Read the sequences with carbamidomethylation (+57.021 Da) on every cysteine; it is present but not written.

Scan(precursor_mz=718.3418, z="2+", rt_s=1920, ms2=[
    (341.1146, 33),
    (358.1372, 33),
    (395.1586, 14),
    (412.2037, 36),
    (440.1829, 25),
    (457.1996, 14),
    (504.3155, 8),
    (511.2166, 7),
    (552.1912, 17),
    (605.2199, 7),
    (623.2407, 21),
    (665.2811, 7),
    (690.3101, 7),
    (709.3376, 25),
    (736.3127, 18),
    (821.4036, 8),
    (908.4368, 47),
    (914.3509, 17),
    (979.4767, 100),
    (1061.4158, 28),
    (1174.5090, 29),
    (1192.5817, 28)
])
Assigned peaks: 504.3155 y4 | 821.4036 y7 | 908.4368 y8 | 979.4767 y9 | 1192.5817 y11 | 358.1372 b3 | 457.1996 b4 | 341.1146 b3-NH3 | 440.1829 b4-NH3 | 511.2166 b5-NH3 | 914.3509 b9-H2O | 1061.4158 b10-H2O | 1174.5090 b11-H2O | 709.3376 precursor-H2O++
Rank 1: QDNVASDSDFIPK
Confidence in the match: 99%
Mods: none
Chemical formula: C61H94N16O24
Theoretical neutral mass: 1434.6627 Da
Mass error: +4.4 ppm
Explained intensity: 76%
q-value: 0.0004
Observed mass: 1434.669 Da

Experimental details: Sample species: Arabidopsis thaliana. Sample details: strain: Col-0; time: 2.5 weeks growth; medium: soil, 16 hour photoperiod. Digested with trypsin. Spectra were acquired on Q Exactive.